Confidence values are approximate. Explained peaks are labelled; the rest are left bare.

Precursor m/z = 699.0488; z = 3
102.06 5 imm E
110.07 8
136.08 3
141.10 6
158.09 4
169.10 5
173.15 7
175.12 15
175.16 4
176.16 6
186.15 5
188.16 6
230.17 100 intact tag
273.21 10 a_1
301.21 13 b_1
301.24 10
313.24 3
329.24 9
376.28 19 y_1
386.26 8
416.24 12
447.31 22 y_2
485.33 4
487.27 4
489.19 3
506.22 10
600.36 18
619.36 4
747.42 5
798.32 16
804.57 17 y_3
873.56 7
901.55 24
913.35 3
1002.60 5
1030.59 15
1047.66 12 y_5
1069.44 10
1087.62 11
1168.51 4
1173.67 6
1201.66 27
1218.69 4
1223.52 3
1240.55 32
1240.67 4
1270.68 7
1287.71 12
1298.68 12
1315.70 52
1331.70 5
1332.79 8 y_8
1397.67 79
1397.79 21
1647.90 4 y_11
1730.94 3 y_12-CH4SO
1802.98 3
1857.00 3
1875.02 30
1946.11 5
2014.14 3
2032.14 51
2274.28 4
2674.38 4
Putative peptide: [+229.1629]-AM[+15.9949]AEDLGDQDK[+229.1629]AK[+229.1629]
ID confidence: 0.90
Modified residues: a TMT 6/10/11-plex tag on the N-terminus, oxidation on M2, a TMT 6/10/11-plex tag on K11 and a TMT 6/10/11-plex tag on K13 | Molecular formula: C80[13C]12H154N19[15N]3O30S | Theoretical neutral mass: 2094.1236 Da | Matched intensity: 25% | Bonds covered: 7 of 12 | Source protein: RNA polymerase-associated protein RTF1 homolog (RTF1, Q92541) | Location: 521-533 | Protein's organism: Homo sapiens

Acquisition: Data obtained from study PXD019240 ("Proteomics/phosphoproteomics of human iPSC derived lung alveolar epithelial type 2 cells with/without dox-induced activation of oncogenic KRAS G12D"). The sample material stems from Homo sapiens. Recorded for this sample: strain: iPSC line with NKX2-1 GFP and SFTPC tdTomato reporters; material: iPSC-derived alveolar epithelial type 2 cells; genotype: doxycycline-inducible KRAS G12D in AAVS1; extract: whole proteome; tmt mix: doxycycline vs vehicle. The digest was prepared with trypsin. Mass spectrometer used: Q Exactive HF-X. These are deconvoluted peaks, so an ion of higher charge, the precursor included, can appear at its 1+ m/z.